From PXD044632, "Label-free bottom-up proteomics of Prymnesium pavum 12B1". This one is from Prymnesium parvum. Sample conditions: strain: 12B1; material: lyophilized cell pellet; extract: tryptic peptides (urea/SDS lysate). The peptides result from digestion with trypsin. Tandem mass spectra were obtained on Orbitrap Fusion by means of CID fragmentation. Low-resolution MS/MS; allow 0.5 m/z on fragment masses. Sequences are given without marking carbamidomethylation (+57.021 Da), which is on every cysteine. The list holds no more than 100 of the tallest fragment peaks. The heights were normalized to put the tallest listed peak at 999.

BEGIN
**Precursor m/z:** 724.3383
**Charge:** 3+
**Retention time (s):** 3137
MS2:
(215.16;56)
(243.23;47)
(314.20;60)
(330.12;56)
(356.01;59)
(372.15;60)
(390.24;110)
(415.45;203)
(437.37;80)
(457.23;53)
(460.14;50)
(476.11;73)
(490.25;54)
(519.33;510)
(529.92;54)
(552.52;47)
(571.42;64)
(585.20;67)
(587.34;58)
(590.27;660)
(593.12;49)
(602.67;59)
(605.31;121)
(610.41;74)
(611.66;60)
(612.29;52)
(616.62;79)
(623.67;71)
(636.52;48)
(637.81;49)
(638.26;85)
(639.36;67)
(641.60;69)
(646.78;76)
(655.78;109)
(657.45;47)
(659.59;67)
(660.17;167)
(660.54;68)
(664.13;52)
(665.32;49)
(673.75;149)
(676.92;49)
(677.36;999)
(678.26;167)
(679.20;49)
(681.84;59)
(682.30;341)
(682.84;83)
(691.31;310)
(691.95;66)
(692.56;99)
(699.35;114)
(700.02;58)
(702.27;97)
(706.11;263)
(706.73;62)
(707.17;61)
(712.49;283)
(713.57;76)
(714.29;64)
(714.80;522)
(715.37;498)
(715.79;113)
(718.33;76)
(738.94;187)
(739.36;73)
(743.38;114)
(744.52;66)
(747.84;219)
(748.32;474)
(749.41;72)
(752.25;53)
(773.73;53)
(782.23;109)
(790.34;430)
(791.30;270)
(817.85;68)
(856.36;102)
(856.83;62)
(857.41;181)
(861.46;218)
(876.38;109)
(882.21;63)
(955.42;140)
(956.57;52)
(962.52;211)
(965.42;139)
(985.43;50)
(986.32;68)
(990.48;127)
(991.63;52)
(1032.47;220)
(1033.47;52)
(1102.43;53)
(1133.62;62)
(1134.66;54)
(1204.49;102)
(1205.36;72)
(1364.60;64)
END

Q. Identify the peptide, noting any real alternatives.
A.
#1 QIEQNHGECLTAISAEQSR	secure, 99%

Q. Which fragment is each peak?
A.
390.24	y3+
519.33	y4+
590.27	y5+
605.31	b10++
655.78	b11++
677.36	y6+
678.26	y6+ iso1
691.31	b12++
738.94	b13-H2O++
748.32	b13++
790.34	y7+
861.46	y8+
955.42	b17++
962.52	y9+
965.42	y17++

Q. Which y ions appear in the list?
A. y3, y4, y5, y6, y7, y8, y9 and y17.

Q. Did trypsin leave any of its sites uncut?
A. No, none.

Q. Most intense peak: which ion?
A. m/z 677.36 is assigned as y6+, that is, the last 6 residues (SAEQSR), charge 1+.

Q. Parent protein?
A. t-SNARE coiled-coil homology domain-containing protein (AB1Y20_016694, A0AB34IDR0), residues 108 to 126.